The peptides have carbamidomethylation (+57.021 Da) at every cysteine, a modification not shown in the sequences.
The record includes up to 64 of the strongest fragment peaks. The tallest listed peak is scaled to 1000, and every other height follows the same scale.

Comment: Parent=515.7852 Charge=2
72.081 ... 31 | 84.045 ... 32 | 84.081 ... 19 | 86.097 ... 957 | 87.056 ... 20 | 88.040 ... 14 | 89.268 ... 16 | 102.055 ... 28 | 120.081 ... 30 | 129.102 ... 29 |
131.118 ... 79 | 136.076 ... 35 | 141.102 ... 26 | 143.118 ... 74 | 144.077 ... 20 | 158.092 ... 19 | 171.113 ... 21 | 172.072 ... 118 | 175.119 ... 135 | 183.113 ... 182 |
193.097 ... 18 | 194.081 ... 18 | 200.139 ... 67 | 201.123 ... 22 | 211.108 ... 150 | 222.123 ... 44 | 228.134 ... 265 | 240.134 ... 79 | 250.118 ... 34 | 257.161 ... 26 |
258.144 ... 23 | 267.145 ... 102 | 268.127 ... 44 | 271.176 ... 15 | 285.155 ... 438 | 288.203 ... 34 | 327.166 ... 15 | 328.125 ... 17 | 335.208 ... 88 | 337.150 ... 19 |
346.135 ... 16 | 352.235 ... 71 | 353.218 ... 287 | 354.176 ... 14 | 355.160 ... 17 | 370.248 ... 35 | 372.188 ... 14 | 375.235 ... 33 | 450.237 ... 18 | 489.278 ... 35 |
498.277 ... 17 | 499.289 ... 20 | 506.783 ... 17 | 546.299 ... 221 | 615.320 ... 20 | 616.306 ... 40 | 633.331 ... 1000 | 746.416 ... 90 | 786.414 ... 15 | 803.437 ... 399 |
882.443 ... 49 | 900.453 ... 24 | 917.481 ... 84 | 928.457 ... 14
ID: LNGISGNSIR
Certainty: confident
Modified residues: none; Elemental formula: C42H75N15O15; Calculated mass: 1029.5567 Da; Intensity explained: 81%
Ions assigned:
72.081 ... 31 unknown | 84.045 ... 32 unknown | 84.081 ... 19 unknown | 86.097 ... 957 Imm-L/I | 87.056 ... 20 Imm-N | 88.040 ... 14 unknown | 89.268 ... 16 unknown | 102.055 ... 28 unknown | 120.081 ... 30 unknown | 129.102 ... 29 unknown |
131.118 ... 79 unknown | 136.076 ... 35 unknown | 141.102 ... 26 unknown | 143.118 ... 74 internal-GI-CO | 144.077 ... 20 internal-NG-CO | 158.092 ... 19 y1-NH3 | 171.113 ... 21 internal-GI | 172.072 ... 118 internal-NG | 175.119 ... 135 y1 | 183.113 ... 182 internal-IS-H2O |
193.097 ... 18 unknown | 194.081 ... 18 unknown | 200.139 ... 67 a2 | 201.123 ... 22 internal-IS | 211.108 ... 150 b2-NH3 | 222.123 ... 44 unknown | 228.134 ... 265 b2 | 240.134 ... 79 internal-GIS-H2O | 250.118 ... 34 unknown | 257.161 ... 26 a3 |
258.144 ... 23 internal-GIS | 267.145 ... 102 b3-H2O | 268.127 ... 44 b3-NH3 | 271.176 ... 15 y2-NH3 | 285.155 ... 438 b3 | 288.203 ... 34 y2 | 327.166 ... 15 unknown | 328.125 ... 17 unknown | 335.208 ... 88 unknown | 337.150 ... 19 unknown |
346.135 ... 16 internal-SGNS | 352.235 ... 71 unknown | 353.218 ... 287 unknown | 354.176 ... 14 unknown | 355.160 ... 17 unknown | 370.248 ... 35 unknown | 372.188 ... 14 internal-NGIS | 375.235 ... 33 y3 | 450.237 ... 18 y9-H2O 2+ | 489.278 ... 35 y4 |
498.277 ... 17 unknown | 499.289 ... 20 unknown | 506.783 ... 17 prec-H2O 2+ | 546.299 ... 221 y5 | 615.320 ... 20 y6-H2O | 616.306 ... 40 y6-NH3 | 633.331 ... 1000 y6 | 746.416 ... 90 y7 | 786.414 ... 15 y8-NH3 | 803.437 ... 399 y8 |
882.443 ... 49 unknown | 900.453 ... 24 y9-NH3 | 917.481 ... 84 y9 | 928.457 ... 14 unknown

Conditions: The sample was taken from Segatella baroniae B14. Conditions of this sample: strain: B14; material: cells; medium: M2-B. Proteins were cut into peptides with trypsin. Recorded with HCD fragmentation (instrument: Q Exactive HF).